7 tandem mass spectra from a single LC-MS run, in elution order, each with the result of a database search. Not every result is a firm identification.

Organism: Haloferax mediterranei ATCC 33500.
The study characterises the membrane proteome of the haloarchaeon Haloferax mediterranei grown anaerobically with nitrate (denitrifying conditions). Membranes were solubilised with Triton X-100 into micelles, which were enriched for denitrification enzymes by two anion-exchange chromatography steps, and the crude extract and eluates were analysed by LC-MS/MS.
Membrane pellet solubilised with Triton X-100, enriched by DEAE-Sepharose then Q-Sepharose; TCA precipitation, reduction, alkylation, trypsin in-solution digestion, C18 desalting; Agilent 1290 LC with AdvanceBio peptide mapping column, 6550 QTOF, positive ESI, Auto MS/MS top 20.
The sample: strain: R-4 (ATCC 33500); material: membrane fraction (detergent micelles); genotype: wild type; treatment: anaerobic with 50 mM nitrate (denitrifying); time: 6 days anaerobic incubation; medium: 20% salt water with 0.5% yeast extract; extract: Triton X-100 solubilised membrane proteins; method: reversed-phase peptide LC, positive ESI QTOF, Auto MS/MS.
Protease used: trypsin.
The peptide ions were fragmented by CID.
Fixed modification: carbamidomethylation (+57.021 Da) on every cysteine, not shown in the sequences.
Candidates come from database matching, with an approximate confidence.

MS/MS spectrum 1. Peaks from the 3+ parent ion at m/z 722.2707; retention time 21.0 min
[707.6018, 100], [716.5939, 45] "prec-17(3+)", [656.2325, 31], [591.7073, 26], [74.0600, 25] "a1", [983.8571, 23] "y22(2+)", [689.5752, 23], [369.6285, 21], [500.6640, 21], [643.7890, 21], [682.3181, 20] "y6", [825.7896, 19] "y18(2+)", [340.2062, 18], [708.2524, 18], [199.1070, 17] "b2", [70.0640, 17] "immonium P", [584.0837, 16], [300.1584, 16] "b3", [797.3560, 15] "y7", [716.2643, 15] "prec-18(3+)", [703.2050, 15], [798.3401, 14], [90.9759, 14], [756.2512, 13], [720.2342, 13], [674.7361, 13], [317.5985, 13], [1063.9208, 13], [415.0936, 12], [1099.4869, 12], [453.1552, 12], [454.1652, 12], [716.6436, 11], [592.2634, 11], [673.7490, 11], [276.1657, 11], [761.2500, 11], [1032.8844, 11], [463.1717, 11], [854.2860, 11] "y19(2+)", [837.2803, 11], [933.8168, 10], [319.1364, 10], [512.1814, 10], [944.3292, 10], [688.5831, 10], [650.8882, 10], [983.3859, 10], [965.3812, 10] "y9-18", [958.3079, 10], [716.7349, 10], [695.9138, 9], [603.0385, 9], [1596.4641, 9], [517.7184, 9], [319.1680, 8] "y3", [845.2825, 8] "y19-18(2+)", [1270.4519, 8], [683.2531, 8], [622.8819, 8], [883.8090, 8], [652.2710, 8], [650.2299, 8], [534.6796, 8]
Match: TPTTGGGGGGGGGDDADDAYESGR plus a calcium ion in place of two protons (+37.947 Da), site not determined - weak

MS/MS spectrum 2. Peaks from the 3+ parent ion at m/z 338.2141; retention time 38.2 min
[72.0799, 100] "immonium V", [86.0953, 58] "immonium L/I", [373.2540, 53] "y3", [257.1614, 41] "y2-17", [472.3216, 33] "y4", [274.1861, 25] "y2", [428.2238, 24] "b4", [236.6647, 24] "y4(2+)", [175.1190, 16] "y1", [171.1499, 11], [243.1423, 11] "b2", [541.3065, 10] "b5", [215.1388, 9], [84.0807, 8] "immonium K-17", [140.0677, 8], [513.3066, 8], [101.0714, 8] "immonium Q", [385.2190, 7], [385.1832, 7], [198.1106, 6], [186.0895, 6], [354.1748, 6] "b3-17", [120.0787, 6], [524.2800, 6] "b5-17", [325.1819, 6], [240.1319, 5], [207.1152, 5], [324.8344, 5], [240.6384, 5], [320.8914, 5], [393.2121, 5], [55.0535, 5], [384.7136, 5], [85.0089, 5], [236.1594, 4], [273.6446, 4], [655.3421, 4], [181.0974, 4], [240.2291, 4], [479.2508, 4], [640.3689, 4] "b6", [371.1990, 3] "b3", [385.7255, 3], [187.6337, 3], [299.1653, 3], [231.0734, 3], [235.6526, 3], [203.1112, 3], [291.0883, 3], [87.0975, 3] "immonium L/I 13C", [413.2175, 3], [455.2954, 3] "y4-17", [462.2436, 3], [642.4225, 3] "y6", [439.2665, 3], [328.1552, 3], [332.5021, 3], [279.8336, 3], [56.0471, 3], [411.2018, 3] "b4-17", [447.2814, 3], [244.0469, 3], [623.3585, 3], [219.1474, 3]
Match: [+43.0058]-AKQGIVVVR - weak; alternatively AK[+43.0058]QGIVVVR - very weak

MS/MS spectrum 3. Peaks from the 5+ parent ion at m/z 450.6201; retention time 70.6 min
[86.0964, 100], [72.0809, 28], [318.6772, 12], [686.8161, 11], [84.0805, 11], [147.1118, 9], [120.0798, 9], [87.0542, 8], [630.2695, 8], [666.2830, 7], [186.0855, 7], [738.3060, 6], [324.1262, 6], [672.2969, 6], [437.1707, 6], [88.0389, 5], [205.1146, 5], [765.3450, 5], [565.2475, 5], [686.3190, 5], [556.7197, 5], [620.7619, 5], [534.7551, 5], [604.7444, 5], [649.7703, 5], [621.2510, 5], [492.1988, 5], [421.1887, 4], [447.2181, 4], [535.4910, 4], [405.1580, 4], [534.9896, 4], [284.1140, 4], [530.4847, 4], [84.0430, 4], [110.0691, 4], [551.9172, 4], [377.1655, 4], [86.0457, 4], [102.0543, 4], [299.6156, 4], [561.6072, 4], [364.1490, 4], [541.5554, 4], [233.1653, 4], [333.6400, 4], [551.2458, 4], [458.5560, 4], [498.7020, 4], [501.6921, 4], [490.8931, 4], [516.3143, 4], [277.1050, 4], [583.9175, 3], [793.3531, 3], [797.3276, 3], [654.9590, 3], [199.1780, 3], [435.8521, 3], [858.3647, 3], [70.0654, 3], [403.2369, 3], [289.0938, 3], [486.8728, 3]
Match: not identified

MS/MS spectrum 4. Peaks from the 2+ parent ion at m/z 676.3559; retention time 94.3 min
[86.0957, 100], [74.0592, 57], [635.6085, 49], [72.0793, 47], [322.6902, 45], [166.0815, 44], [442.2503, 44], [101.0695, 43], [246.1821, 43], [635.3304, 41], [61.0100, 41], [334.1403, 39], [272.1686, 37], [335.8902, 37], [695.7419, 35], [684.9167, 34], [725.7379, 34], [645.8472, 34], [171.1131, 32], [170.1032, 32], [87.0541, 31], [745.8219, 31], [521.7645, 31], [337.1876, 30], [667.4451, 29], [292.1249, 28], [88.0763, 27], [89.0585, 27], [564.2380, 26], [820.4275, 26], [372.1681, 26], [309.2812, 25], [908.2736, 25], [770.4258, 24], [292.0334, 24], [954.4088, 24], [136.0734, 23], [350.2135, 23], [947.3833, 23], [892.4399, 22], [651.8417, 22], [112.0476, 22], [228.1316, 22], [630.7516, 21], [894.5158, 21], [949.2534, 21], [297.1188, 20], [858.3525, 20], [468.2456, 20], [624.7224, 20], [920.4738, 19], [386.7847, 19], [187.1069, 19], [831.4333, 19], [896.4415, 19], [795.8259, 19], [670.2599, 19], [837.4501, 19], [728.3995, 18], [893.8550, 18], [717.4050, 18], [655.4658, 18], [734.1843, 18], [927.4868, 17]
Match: no reliable match

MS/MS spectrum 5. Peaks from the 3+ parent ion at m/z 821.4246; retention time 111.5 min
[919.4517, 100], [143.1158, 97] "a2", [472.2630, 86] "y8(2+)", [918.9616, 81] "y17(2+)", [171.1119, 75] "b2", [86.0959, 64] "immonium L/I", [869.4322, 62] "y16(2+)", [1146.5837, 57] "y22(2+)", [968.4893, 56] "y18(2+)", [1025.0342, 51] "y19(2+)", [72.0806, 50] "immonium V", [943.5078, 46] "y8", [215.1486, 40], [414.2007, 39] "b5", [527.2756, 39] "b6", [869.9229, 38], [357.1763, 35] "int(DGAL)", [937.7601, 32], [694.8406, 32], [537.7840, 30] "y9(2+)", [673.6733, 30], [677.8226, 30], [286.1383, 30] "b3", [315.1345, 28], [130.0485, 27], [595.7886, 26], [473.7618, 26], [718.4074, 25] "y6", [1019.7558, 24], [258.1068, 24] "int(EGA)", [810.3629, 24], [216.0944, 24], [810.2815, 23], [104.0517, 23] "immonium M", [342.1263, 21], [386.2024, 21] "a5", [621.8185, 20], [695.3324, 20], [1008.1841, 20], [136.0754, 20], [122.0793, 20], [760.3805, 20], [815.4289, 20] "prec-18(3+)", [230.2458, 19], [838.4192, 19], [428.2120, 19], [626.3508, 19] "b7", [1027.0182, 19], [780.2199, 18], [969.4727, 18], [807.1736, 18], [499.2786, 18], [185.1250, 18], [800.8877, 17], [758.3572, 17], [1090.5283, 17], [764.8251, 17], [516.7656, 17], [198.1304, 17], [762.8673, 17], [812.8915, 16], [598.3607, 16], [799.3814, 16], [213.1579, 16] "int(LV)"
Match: AVDGALVVVDAVEGAMPQTETVLR + a sodium ion in place of a proton (+21.982 Da) (site open) - weak

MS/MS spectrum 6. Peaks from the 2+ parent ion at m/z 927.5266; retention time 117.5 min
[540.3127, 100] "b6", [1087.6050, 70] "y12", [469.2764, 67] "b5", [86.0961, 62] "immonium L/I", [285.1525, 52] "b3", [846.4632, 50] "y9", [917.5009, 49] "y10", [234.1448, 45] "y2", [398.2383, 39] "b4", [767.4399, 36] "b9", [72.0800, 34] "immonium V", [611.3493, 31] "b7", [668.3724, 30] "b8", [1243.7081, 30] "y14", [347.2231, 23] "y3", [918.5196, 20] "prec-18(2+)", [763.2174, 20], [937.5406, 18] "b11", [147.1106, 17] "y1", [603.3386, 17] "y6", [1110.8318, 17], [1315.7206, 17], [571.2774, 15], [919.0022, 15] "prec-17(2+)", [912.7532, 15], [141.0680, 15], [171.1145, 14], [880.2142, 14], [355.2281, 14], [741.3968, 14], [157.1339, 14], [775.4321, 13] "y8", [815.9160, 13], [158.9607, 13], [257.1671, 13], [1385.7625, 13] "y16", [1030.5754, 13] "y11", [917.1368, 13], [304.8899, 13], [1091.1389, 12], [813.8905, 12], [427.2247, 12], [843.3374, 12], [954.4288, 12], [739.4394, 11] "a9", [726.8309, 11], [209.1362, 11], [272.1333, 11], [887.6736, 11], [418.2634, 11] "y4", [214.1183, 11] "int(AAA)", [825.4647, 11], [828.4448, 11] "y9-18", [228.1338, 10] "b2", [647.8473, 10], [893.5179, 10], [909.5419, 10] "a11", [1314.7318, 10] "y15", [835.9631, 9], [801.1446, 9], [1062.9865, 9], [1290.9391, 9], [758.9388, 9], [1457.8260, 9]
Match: [+43.0058]-AIGLAAAGVGLAAATNAALSK - strong

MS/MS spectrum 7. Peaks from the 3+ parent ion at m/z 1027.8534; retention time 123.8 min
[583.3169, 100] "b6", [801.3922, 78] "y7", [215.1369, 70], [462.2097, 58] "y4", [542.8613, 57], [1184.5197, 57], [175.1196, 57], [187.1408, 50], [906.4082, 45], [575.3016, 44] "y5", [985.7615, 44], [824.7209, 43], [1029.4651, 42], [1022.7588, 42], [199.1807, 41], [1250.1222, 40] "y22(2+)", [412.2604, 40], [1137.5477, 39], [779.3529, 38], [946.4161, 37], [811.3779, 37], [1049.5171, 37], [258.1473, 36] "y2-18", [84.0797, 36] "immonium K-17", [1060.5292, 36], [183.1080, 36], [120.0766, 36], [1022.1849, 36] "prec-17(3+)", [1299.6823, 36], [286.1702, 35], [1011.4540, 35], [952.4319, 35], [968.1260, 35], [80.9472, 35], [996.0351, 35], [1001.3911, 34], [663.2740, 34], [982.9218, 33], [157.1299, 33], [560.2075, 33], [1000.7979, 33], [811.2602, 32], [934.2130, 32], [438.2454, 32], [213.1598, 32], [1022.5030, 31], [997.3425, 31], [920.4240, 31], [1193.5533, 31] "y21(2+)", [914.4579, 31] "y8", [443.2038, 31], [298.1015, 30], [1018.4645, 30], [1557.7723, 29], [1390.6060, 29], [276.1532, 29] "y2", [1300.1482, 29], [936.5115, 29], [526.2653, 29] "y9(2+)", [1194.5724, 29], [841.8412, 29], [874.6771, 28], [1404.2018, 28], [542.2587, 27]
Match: GNAQLVLIAEDVSPEEIVMHLPELADEK + a sodium ion in place of a proton (+21.982 Da) (site open) - weak